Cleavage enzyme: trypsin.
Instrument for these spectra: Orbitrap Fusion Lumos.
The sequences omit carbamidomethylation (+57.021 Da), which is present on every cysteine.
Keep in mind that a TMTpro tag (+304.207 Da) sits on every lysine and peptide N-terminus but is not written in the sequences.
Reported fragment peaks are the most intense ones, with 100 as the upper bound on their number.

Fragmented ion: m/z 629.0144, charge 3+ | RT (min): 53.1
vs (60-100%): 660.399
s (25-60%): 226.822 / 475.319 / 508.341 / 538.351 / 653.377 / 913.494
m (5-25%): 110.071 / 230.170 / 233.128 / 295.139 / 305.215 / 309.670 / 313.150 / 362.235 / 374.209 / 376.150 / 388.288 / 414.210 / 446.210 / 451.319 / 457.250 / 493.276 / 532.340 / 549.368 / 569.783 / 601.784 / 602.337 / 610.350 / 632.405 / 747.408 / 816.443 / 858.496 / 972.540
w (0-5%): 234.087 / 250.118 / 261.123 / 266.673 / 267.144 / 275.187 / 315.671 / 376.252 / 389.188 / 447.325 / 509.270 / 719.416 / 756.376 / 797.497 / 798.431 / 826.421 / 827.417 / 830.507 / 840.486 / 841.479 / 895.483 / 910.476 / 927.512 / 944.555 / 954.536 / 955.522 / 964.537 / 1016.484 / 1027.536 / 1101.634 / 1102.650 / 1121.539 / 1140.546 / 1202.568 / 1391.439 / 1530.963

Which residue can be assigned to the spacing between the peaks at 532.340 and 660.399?
Spacing 128.059 -> glutamine (Q), residue mass 128.059.

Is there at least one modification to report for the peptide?
Modifications to report: none.

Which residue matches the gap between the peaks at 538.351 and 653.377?
The spacing comes out at 115.026. That corresponds to aspartate (D), residue mass 115.027.

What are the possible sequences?
  GLGQPTNPYDSK [99%]

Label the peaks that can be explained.
internal-PY-CO at 233.128 | internal-PY at 261.123 | internal-PTN-H2O at 295.139 | intact tag at 305.215 | internal-PTN at 313.150 | b1 at 362.235 | internal-PYD at 376.150 | a2 at 447.325 | y1 at 451.319 | y5++ at 457.250 | b2 at 475.319 | b3 at 532.340 | y2 at 538.351 | a4 at 632.405 | y3 at 653.377 | b4 at 660.399 | y4-H2O at 798.431 | y4 at 816.443 | a6 at 830.507 | b6-H2O at 840.486 | b6-NH3 at 841.479 | b6 at 858.496 | y5-H2O at 895.483 | y5 at 913.494 | b7-H2O at 954.536 | b7-NH3 at 955.522 | b7 at 972.540 | y6 at 1027.536

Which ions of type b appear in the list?
b1, b2, b3, b4, b6 and b7.

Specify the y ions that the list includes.
y1, y2, y3, y4, y5 and y6.

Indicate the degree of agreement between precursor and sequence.
The calculated m/z equals 629.0152; accordingly, the error equals -1.3 ppm.

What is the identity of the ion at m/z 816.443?
The peak at m/z 816.443 is y4: the last 4 residues (YDSK), charge 1+.